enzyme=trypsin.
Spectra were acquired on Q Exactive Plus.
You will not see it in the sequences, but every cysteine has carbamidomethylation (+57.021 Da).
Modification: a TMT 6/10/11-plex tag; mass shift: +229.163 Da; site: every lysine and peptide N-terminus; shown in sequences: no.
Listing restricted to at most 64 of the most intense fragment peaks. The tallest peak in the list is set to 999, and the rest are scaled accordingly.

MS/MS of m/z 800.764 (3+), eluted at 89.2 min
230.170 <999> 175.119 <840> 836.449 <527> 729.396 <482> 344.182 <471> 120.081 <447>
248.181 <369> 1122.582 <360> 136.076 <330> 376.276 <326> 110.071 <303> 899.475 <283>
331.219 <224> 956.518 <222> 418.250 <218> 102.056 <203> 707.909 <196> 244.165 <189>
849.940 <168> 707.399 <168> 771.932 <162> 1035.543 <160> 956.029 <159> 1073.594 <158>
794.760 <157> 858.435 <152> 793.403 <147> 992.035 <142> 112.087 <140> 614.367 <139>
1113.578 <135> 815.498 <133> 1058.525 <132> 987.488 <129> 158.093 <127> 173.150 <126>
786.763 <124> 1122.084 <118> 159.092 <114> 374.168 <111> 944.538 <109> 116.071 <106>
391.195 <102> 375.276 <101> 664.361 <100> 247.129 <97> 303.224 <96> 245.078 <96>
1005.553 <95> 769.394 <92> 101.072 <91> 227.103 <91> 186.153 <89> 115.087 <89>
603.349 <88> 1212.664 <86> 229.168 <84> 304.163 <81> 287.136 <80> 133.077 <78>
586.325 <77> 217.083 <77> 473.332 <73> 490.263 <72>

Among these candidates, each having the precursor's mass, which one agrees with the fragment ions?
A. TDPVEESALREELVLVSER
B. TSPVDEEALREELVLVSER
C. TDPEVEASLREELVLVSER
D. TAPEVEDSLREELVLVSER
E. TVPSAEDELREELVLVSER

Which one? B, TSPVDEEALREELVLVSER. Match counts for b and y ions: 20 for A, 27 for B, 18 for C, 18 for D and 20 for E.

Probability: 0.99
Labelled peaks:
102.06 → imm. E
112.09 → imm. R-NH3
158.09 → y1-NH3
175.12 → y1
217.08 → internal-SE
230.17 → tag ion
245.08 → internal-DE
287.14 → y2-NH3
303.22 → a1
304.16 → y2
331.22 → b1
374.17 → y3-NH3
391.20 → y3
418.25 → b2
490.26 → y4
586.33 → y5-NH3
603.35 → y5
614.37 → b4
664.36 → b10²⁺
707.40 → y12²⁺
729.40 → b5
771.93 → y13²⁺
793.40 → b12²⁺
794.76 → precursor-H2O³⁺
815.50 → y7
836.45 → y14²⁺
849.94 → b13²⁺
858.44 → b6
899.48 → b14²⁺
944.54 → y8
956.03 → b15²⁺
987.49 → b7
992.04 → y17²⁺
1005.55 → b16²⁺
1035.54 → y18²⁺
1058.53 → b8
1073.59 → y9
1113.58 → b18²⁺
1212.66 → y10-NH3